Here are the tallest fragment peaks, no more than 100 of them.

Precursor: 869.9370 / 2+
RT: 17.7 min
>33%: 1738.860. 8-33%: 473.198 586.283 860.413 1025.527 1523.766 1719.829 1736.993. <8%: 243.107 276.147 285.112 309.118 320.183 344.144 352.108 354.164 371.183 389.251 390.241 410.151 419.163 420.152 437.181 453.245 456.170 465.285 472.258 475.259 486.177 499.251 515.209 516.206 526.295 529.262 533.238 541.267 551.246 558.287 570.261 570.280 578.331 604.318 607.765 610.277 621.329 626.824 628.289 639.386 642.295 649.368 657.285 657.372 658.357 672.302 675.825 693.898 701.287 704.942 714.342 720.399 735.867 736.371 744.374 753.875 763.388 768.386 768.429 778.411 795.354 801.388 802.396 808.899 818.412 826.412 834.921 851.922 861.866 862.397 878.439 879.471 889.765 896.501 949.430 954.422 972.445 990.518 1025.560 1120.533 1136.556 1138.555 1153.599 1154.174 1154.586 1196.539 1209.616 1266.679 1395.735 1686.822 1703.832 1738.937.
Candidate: SQQELQEQELHLEK
ID confidence: 0.99
Molecular formula: C73H119N21O28; Mass error: +3.5 ppm; Share of listed intensity explained: 56%; Bonds covered: 11 of 13; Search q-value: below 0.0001; Measured neutral mass: 1737.859 Da; Residues the ladder does not order: L12-K14
Explained peaks: b4-NH3 (456.170), b4 (473.198), int. QQEL (499.251), int. QEQE (515.209), y4 (526.295), a5 (558.287), b5 (586.283), y5 (639.386), b11 2+ (675.825), b6 (714.342), y12-NH3 2+ (753.875), y6 (768.429), y13 2+ (826.412), y7-NH3 (879.471), y7 (896.501), b8-NH3 (954.422), y8 (1025.527), y9-NH3 (1136.556), y9 (1153.599), b10-NH3 (1196.539), y10 (1266.679), y11 (1395.735), y12 (1523.766), parent (1738.860)

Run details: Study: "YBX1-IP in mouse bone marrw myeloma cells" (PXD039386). Sample source (organism): Mus musculus. Sample conditions: material: bone marrow myeloma cells; treatment: immunoprecipitation with anti-YBX1 antibody; extract: YBX1 immunoprecipitate, in-gel trypsin digest. enzyme=trypsin. Fragmentation by CID; spectra measured on Q Exactive HF.